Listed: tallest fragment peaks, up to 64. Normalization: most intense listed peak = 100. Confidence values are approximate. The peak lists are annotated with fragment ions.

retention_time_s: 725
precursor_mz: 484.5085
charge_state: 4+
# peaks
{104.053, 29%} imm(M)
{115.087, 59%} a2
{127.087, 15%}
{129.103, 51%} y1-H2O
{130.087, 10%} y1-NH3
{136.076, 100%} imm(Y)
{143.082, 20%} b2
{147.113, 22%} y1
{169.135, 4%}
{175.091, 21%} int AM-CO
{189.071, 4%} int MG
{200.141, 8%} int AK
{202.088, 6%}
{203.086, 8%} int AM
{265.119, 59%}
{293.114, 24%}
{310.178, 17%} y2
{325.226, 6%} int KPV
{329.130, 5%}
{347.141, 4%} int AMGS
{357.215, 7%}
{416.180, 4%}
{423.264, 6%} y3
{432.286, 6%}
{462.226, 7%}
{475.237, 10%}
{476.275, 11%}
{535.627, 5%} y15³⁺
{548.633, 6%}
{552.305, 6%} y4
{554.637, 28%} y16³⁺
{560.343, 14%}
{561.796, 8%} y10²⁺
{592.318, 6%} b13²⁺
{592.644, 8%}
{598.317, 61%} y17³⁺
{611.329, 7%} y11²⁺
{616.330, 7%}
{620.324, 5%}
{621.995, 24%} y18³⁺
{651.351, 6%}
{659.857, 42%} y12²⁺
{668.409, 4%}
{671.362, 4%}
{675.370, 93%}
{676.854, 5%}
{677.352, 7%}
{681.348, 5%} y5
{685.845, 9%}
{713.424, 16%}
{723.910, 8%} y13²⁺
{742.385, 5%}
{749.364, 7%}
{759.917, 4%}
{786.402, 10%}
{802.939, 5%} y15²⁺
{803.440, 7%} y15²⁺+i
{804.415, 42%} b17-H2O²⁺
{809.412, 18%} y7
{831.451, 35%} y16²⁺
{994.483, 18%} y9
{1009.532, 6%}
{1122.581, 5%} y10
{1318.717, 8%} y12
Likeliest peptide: AAMGSAKPVKGQGAEELYK
Probability correct: 99%
Modifications: none
Chemical formula: C84H139N23O27S
Share of listed intensity explained: 65%
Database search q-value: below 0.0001
Species: Nitratidesulfovibrio vulgaris

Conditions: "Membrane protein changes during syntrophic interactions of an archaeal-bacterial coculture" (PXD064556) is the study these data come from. Species in the dataset: Nitratidesulfovibrio vulgaris str. Hildenborough and Methanococcus maripaludis S2. Recorded for this sample: material: whole cells; medium: CCMA medium, anaerobic, 37 °C; time: stationary phase. Proteins were proteolysed with trypsin. MS2 spectra: HCD, acquired on Orbitrap Exploris 480.